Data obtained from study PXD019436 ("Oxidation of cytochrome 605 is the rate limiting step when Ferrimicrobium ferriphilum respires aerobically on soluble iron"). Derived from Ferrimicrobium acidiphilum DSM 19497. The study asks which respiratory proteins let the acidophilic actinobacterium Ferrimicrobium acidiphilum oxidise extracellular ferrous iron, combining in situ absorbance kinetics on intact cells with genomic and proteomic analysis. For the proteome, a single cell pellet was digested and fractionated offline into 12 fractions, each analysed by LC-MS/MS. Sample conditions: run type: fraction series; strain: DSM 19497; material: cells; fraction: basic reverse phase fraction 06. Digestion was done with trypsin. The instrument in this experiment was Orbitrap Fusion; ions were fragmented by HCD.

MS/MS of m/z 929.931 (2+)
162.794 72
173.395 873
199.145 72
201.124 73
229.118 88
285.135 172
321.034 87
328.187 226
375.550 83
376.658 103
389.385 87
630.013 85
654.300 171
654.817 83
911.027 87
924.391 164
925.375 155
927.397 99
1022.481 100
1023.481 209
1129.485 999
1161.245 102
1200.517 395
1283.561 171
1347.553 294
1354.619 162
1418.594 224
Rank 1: EVVLAM[Oxidation]APSSEDEYFR 0.90
Modified residues: oxidation on M6 | Monoisotopic mass: 1857.8455 Da | Matched intensity: 47% | Source protein: Aspartyl/glutamyl-tRNA(Asn/Gln) amidotransferase subunit C (gatC, A0A0D8FX02) | Protein positions: 76-91 | Protein's organism: Ferrimicrobium acidiphilum | Measured neutral mass: 1857.847 Da | Order taken from the database: E1-V2, P8-R16
Peak assignments: 1129.49 -> y9 | 1200.52 -> y10 +A | 1347.55 -> y11 +M[Oxidation] | 1418.59 -> y12 +A | 229.12 -> b2 +EV | 328.19 -> b3 +V | 1283.56 -> y11-CH4SO | 201.12 -> a2 | 199.15 -> internal VV